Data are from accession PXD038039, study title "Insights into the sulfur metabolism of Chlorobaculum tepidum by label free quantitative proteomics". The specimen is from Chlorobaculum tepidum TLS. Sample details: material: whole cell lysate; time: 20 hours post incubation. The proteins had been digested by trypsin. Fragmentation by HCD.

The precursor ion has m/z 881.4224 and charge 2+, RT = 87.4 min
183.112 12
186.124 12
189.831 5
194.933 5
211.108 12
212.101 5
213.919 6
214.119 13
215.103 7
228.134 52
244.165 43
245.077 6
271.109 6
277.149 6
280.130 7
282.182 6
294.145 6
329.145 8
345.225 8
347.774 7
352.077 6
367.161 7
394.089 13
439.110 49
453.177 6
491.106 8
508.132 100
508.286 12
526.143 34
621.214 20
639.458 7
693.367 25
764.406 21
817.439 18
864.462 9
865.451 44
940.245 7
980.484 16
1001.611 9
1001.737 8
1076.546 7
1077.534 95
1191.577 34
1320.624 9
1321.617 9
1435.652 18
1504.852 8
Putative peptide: LNVDENPN[+0.9840]TAGQYGIR
Match probability: 0.99
Calculated mass: 1760.8329 Da
Precursor error: -1.5 ppm
Bond coverage: 11 of 15
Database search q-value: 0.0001
Protein: Thioredoxin 2 (trx2, Q8KE49)
Protein's organism: Chlorobaculum tepidum
Measured neutral mass: 1760.830 Da
Explained peaks:
- y3, 345.225
- y4, 508.286
- y6, 693.367
- y7, 764.406
- y8, 865.451
- y9, 980.484
- y10, 1077.534
- y11, 1191.577
- y12, 1320.624
- y13, 1435.652
- b2, 228.134
- b2-NH3, 211.108
- int. NV-CO, 186.124
- int. NP, 212.101
- int. NV, 214.119
- int. VD, 215.103
- int. DE, 245.077
- int. NVD, 329.145
- y12 isotope, 1321.617